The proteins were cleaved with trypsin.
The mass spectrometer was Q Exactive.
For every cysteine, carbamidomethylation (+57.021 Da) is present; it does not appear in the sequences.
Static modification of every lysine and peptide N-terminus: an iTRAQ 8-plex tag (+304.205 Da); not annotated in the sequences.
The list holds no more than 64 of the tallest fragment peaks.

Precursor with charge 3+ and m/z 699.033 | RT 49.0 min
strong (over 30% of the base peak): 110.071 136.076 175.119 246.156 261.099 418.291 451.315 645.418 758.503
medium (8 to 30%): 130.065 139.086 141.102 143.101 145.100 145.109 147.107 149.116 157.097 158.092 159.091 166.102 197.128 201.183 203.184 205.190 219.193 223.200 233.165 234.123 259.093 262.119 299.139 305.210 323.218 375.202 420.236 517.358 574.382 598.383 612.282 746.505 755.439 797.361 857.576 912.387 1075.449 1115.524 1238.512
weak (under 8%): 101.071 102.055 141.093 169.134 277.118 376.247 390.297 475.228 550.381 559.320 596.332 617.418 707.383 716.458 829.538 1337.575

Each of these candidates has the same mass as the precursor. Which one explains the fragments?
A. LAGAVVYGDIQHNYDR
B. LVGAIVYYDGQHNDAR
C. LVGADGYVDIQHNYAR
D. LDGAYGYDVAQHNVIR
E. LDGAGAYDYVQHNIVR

Option B. Compare the matched b and y ions: 3 for A, 15 for B, 6 for C, 2 for D and 2 for E.

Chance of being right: 99%
Assignments:
  101.071 imm(Q)
  110.071 imm(H)
  136.076 imm(Y)
  157.097 int VG
  158.092 y1-NH3+
  175.119 y1+
  246.156 y2+
  305.210 tag ion
  390.297 a1+
  418.291 b1+
  475.228 y4+
  517.358 b2+
  574.382 b3+
  612.282 y5+
  645.418 b4+
  758.503 b5+
  797.361 y7+
  857.576 b6+
  912.387 y8+
  1075.449 y9+
  1238.512 y10+
  1337.575 y11+